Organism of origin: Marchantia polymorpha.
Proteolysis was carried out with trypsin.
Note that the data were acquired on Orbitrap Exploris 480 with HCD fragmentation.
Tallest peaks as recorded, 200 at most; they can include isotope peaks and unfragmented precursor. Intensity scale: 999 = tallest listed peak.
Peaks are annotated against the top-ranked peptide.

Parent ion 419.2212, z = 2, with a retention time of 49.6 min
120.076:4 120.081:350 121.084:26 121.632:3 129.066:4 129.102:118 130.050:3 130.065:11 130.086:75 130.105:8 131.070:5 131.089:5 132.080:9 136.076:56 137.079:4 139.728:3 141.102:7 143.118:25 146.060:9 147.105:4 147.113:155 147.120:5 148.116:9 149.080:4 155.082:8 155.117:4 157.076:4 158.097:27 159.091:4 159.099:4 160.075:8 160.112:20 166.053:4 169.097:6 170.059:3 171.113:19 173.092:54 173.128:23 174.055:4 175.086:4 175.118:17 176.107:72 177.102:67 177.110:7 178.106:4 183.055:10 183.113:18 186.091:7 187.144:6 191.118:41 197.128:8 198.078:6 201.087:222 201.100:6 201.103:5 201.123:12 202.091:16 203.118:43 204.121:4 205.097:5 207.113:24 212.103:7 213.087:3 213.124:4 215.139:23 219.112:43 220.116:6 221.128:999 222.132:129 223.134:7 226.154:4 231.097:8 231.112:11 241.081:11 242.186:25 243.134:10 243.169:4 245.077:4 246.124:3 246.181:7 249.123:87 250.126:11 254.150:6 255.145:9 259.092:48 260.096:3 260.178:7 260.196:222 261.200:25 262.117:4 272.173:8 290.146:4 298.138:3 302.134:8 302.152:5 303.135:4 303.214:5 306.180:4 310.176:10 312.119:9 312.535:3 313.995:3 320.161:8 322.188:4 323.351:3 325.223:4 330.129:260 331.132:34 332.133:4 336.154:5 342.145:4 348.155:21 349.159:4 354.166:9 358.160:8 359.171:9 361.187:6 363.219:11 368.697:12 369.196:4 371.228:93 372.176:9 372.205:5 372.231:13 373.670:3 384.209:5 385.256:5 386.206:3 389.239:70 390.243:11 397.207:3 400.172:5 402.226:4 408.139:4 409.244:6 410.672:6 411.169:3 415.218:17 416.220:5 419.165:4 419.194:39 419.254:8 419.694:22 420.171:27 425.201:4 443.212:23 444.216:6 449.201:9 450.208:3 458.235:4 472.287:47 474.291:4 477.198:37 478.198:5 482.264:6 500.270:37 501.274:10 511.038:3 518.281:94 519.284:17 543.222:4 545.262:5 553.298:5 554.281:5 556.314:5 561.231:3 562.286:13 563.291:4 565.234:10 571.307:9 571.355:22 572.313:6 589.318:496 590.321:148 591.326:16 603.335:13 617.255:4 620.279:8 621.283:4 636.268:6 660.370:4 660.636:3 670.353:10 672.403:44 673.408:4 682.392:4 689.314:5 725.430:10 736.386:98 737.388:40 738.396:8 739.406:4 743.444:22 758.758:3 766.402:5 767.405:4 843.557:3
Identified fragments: y1 = 147.113, y2 = 260.196, y3 = 389.239, y4 = 518.281, y5 = 589.318, y6 = 736.386, y6(2+) = 368.697, b2 = 249.123, b3 = 320.161, b4 = 449.201, y1-H2O = 129.102, y1-NH3 = 130.086, y2-H2O = 242.186, y2-NH3 = 243.169, y3-H2O = 371.228, y4-H2O = 500.270, y5-H2O = 571.307, b2-H2O = 231.112, b3-H2O = 302.152, a2 = 221.128, int AE-CO = 173.092, int FA-CO = 191.118, int AE = 201.087, int EL-CO = 215.139, int FA = 219.112, int EE-CO = 231.097, int EE-H2O = 241.081, int EL = 243.134, int EE = 259.092, int AEE-H2O = 312.119, int AEE = 330.129, int FAE = 348.155, int EEL-H2O = 354.166, int EEL = 372.176, int AEEL = 443.212, int FAEE = 477.198, F immonium = 120.081, F immonium M+1 = 121.084, y1-NH3 M+1 = 131.089, y1 M+1 = 148.116, int FA M+1 = 220.116, a2 M+1 = 222.132, a2 M+2 = 223.134, b2 M+1 = 250.126, int EE M+1 = 260.096, y2 M+1 = 261.200, int AEE M+1 = 331.132, int AEE M+2 = 332.133, int FAE M+1 = 349.159, y6(2+) M+1 = 369.196, y3-H2O M+1 = 372.231, y3 M+1 = 390.243, int AEEL M+1 = 444.216, b4 M+1 = 450.208, int FAEE M+1 = 478.198, y4-H2O M+1 = 501.274, y4 M+1 = 519.284, y5-H2O M+1 = 572.313, y5 M+1 = 590.321, y5 M+2 = 591.326, y6 M+1 = 737.388, y6 M+2 = 738.396
Match: TFAEELK [0.99]
Modified residues: none | Bond coverage: 6 of 6 | Precursor neutral mass: 836.428 Da | Order taken from the database: none